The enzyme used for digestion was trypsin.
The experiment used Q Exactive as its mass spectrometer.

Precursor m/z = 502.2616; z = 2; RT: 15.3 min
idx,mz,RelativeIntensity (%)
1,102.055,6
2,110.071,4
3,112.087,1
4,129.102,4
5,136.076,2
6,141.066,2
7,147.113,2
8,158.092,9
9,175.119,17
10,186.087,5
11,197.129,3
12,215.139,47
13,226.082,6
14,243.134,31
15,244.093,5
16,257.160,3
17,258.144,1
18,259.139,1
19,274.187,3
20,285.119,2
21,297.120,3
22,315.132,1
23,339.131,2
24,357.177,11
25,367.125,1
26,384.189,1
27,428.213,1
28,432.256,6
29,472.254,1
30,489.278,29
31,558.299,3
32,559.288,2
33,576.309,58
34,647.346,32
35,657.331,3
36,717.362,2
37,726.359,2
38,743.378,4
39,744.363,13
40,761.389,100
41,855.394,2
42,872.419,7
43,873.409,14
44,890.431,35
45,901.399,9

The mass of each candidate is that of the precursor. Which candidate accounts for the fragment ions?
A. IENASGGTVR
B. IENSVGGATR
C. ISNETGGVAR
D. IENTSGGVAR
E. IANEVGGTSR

Selected: A, IENASGGTVR. Number of matched b and y ions: 11 for A, 7 for B, 2 for C, 6 for D and 4 for E.

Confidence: very strong, 99%
What each peak is: {"imm(E)": 102.06, "imm(R-NH3)": 112.09, "y1-NH3": 158.09, "y1": 175.12, "int. NA": 186.09, "a2": 215.14, "int. EN-H2O": 226.08, "b2": 243.13, "int. EN": 244.09, "y2-NH3": 257.16, "int. GTV": 258.14, "y2": 274.19, "int. ENA-H2O": 297.12, "int. ENA": 315.13, "b3": 357.18, "b4": 428.21, "y4": 432.26, "y5-NH3": 472.25, "y5": 489.28, "y6-H2O": 558.30, "y6-NH3": 559.29, "y6": 576.31, "y7": 647.35, "y8-H2O": 743.38, "y8-NH3": 744.36, "y8": 761.39, "y9-H2O": 872.42, "y9-NH3": 873.41, "y9": 890.43}